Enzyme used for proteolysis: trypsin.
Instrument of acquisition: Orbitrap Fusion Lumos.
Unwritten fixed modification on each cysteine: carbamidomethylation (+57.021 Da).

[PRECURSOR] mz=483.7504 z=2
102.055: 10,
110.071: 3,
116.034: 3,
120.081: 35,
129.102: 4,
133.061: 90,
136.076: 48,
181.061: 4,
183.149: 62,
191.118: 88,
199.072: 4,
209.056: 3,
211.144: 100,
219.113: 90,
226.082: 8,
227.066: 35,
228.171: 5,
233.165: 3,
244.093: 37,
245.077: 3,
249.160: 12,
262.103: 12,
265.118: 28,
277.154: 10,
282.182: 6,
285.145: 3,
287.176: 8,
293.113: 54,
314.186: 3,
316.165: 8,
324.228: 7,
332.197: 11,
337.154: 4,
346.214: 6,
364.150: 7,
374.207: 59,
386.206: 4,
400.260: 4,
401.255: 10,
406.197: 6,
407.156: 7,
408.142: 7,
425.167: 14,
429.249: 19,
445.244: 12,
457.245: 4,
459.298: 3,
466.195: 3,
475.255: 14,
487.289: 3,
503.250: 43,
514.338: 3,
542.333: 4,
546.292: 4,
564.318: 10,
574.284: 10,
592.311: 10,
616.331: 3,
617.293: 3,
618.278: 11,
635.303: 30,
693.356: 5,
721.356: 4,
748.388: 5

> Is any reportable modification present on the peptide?
No, there is none to report.

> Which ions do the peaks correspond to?
y1+ +N	133.061
y2+ +E	262.103
y3+ +Y	425.167
y5+ +PL	635.303
y6+ +I	748.388
b2+ +AF	219.113
b3+ +I	332.197
b4+ +P	429.249
b5+ +L	542.333
y1-NH3+	116.034
y2-H2O+	244.093
y2-NH3+	245.077
y3-H2O+	407.156
y3-NH3+	408.142
y5-H2O+	617.293
y5-NH3+	618.278
b3-H2O+	314.186
a2+	191.118
a4+	401.255
a5+	514.338
internal-IP-CO	183.149
internal-IP	211.144
internal-LY-CO	249.160
internal-YE-CO	265.118
internal-LY	277.154
internal-YE	293.113
internal-IPL	324.228
internal-PLY	374.207
internal-LYE	406.197
internal-IPLY	487.289
internal-PLYE	503.250
immonium E	102.055
immonium F	120.081
immonium Y	136.076

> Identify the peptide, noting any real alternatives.
AFIPLYEN
Conf.: 0.99

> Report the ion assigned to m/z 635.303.
The identity of the m/z 635.303 peak is y5+: the last 5 residues (PLYEN), charge 1+.

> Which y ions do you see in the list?
y1, y2, y3, y5 and y6.

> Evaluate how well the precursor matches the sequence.
By calculation the m/z is 483.7502, which means an error of +0.4 ppm.